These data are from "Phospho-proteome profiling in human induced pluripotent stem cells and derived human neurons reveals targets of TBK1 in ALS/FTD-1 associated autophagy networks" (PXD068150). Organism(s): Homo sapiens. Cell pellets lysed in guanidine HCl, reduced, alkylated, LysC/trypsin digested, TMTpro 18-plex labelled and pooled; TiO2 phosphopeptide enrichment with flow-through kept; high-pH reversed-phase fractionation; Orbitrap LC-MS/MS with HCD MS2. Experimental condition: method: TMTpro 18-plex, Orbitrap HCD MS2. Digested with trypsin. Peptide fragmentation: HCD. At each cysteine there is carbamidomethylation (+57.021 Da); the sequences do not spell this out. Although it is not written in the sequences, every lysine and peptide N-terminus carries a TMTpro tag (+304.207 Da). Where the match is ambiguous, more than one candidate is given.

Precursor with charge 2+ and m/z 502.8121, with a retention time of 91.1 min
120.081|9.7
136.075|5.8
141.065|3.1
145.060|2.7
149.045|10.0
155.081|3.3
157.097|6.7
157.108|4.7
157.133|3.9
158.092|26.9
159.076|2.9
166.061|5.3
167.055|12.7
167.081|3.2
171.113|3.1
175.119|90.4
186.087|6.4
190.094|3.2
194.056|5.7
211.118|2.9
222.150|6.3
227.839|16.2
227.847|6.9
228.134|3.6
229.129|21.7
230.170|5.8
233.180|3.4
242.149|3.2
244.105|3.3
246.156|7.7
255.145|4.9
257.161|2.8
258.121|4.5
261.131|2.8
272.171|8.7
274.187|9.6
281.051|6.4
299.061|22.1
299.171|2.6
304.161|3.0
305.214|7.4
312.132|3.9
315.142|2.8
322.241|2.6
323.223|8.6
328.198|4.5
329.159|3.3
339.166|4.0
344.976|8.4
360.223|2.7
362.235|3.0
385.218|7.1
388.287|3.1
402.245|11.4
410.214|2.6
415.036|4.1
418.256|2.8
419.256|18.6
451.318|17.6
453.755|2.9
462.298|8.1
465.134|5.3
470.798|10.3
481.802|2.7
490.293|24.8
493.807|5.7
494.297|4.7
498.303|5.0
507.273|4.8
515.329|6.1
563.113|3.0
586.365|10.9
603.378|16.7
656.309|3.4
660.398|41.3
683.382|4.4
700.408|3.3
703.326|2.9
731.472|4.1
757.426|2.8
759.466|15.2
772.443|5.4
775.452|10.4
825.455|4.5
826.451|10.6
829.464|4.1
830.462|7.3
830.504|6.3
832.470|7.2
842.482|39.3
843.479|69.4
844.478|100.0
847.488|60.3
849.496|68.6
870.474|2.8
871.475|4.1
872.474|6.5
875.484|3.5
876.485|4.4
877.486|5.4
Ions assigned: 175.12 (y1); 246.16 (y2); 402.25 (y4); 515.33 (y5); 586.37 (y6); 419.26 (b1); 490.29 (b2); 603.38 (b3); 660.40 (b4); 759.47 (b5); 830.50 (b6); 157.11 (y1-H2O); 158.09 (y1-NH3); 229.13 (y2-NH3); 328.20 (y3-NH3); 385.22 (y4-NH3); 498.30 (y5-NH3); 462.30 (a2); 731.47 (a5); 493.81 (parent-H2O^2); 494.30 (parent-NH3^2); 228.13 (int(GVA)); 242.15 (int(AIG)); 305.21 (cleaved tag)
ID: NAIGVAR
Estimated probability: 0.99
Mods: only the fixed ones; Monoisotopic mass: 1003.6099 Da; Explained intensity: 33%; Bond coverage: 6 of 6; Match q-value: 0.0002; From protein: N(4)-(beta-N-acetylglucosaminyl)-L-asparaginase (AGA, P20933); Protein positions: 110-116; Observed mass: 1003.610 Da